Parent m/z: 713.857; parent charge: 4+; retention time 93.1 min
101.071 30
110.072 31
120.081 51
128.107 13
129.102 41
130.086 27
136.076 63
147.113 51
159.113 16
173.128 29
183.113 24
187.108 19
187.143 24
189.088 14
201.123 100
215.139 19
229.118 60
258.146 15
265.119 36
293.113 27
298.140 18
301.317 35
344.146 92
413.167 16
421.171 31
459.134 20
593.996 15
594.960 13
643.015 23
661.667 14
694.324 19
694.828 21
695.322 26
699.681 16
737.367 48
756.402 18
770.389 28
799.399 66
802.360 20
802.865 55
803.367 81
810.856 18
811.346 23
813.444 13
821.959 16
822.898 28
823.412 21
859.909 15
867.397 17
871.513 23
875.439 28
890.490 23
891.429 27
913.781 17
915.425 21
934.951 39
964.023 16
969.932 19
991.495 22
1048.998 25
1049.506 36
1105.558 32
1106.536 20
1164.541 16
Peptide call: LDDLSVLDLSHNQLTECPRELENAK
Certainty: near certain, 99%
Modifications: none; Elemental formula: C120H198N34O44S; Calculated monoisotopic mass: 2851.4022 Da; Cleavages seen: 12 of 24; Source protein: Protein flightless-1 homolog (Flii, Q9JJ28); Protein positions: 103-127; Protein's organism: Mus musculus; Precursor neutral mass: 2851.399 Da
Annotated peaks: 201.123 a2+, 344.146 b3+, 799.399 y21+++, 229.118 b2+, 147.113 y1+, 737.367 y19+++, 129.102 y1-H2O+, 934.951 y16++, 1049.506 y18++ iso1, 1105.558 y19++, 110.072 immonium H, 101.071 immonium Q, 770.389 y20+++, 875.439 y23+++, 822.898 y14++, 130.086 y1-NH3+, 891.429 y15++, 1048.998 y18++, 187.143 int(LT-CO), 991.495 y17++, 215.139 int(LT), 187.108 int(SV), 756.402 b7+, 913.781 y24+++, 699.681 y18+++, 159.113 int(SV-CO)

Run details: The sample is from Mus musculus. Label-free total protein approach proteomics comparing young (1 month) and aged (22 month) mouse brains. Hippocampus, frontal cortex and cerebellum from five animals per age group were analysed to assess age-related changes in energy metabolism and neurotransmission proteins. Proteolytic enzyme: trypsin. Spectra were acquired by HCD fragmentation; the instrument was Q Exactive HF.